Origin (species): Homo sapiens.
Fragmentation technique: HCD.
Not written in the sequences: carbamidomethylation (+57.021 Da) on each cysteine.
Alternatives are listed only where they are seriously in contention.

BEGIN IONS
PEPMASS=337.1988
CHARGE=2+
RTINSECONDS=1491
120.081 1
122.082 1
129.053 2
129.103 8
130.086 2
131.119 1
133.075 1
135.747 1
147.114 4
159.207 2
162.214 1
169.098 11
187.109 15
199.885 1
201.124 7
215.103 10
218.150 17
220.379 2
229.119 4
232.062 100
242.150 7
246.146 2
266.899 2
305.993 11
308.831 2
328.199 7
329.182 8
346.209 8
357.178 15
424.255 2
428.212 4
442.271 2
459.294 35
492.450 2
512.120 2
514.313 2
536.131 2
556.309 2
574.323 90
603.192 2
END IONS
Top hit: VDLQAK
Reliability: high
Modified residues: none | Calculated monoisotopic mass: 672.3806 Da
Peak assignments: y5 (574.323); y4 (459.294); y2 (218.150); a2 (187.109); internal-DLQ (357.178); b2 (215.103); y3-17 (329.182); y3 (346.209); y1-18 (129.103); y2-17 (201.124); y3-18 (328.199); internal-LQ (242.150); y1 (147.114); internal-DL (229.119); y5-18 (556.309); y4-17 (442.271); y1-17 (130.086)